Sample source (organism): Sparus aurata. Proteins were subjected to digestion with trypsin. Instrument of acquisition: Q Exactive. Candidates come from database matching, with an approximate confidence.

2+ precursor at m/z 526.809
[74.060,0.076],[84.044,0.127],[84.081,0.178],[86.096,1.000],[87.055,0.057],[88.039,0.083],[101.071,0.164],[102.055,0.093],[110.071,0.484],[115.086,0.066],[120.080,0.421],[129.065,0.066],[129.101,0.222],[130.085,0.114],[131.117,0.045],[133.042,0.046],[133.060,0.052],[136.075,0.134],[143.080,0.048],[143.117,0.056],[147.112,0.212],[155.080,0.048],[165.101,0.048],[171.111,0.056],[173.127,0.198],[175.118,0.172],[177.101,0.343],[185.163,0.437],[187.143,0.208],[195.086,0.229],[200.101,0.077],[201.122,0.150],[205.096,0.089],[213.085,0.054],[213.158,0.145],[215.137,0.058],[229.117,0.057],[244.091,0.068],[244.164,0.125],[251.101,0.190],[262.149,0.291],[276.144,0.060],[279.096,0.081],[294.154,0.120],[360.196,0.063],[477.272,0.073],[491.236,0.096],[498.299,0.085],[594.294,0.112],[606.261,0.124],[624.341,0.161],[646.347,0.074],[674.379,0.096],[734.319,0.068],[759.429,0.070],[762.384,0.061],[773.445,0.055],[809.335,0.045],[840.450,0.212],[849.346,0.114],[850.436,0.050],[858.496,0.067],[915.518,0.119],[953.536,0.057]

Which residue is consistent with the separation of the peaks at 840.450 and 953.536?
The peaks are 113.086 apart, matching leucine or isoleucine (L/I) with residue mass 113.084.

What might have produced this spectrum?
VLDQVHTIK
Confidence in the match: near certain, 99%

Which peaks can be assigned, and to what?
74.06,imm(T)
84.04,imm(Q-NH3)
84.08,imm(K-NH3)
86.10,imm(L/I)
88.04,imm(D)
101.07,imm(Q)
110.07,imm(H)
129.10,y1-H2O+
130.09,y1-NH3+
147.11,y1+
185.16,a2+
213.16,b2+
477.27,y8++
498.30,y4+
840.45,y7+
953.54,y8+
Looks chimeric with: GFDQDMANR, 2+, precursor 527.22. Ions: y1+ 175.12, b2+ 205.10, y3+ 360.20, y4+ 491.24, y5+ 606.26, y6+ 734.32, y7+ 849.35